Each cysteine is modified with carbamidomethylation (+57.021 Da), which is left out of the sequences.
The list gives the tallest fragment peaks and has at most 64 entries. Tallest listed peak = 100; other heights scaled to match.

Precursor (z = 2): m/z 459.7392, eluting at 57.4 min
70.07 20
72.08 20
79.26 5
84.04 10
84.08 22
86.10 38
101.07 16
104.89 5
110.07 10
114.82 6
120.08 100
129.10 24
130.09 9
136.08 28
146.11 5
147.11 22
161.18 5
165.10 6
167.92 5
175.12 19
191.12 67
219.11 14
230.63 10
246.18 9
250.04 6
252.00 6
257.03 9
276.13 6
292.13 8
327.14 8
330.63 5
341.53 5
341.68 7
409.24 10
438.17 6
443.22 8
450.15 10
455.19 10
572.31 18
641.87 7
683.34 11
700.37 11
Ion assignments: y1 +K (147.11), y2 +V (246.18), y3 +Y (409.24), y4 +Y (572.31), y5 +Q (700.37), b2 +AF (219.11), y1-H2O (129.10), y1-NH3 (130.09), y5-NH3 (683.34), a2 (191.12), int FQ (276.13), int QY (292.13), int QYY (455.19), imm(V) (72.08), imm(Q-NH3) (84.04), imm(K-NH3) (84.08), imm(Q) (101.07), imm(F) (120.08), imm(Y) (136.08)
Potential peptides:
1) AFQYYVK 99%
Modifications: none
Formula: C46H63N9O11
Monoisotopic mass: 917.4647 Da
Error: -0.9 ppm
Backbone bonds with an ion: 5 of 6

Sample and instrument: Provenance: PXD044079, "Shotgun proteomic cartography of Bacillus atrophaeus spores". The sample is from Bacillus atrophaeus ATCC 9372. Sample details: strain: ATCC 9372; material: spores; extract: SDS-PAGE single band, trypsin digest. Enzyme: trypsin. The instrument used was Q Exactive HF.